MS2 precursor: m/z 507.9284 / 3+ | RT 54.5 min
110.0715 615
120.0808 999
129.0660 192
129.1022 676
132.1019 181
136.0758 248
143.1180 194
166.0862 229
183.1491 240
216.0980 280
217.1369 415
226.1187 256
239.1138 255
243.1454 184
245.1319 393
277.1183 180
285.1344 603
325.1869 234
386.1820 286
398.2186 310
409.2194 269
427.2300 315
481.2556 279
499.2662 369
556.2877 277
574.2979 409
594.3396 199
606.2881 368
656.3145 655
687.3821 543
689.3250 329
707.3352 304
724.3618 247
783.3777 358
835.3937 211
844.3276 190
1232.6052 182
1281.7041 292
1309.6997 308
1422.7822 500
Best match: TNKFDTQLFHTIG
Confidence: 99%
Mods: none
Precursor mass error: +0.7 ppm
Explained intensity: 45%
Cleavages seen: 7 of 12
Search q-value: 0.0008
Order not fixed by the main ion series: T1-N2, K3-D5, T11-G13
Annotation: imm H (110.0715), imm F (120.0808), b2 (216.0980), int(FHT) (386.1820), int(LFH) (398.2186), y4-H2O (409.2194), y4 (427.2300), int(LFHT) (499.2662), y5-H2O (556.2877), y5 (574.2979), b5 (606.2881), y6 (687.3821), b6-H2O (689.3250), b6 (707.3352), b7 (835.3937), b10 (1232.6052)

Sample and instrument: The study's record names Homo sapiens and Human immunodeficiency virus 1. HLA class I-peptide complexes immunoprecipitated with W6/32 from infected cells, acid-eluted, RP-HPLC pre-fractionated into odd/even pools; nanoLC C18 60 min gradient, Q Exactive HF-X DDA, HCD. The sample: strain: CD4.221-C*12:02; material: B lymphoblastoid cells; treatment: HIV-1 NL4-3 PolV472A infection; genotype: virus Pol V472A mutant; time: 3 days post infection; extract: HLA class I peptides (W6/32 immunoprecipitation); fraction: odd fraction pool. Was there a digestion step? No, the peptides were measured without protease treatment.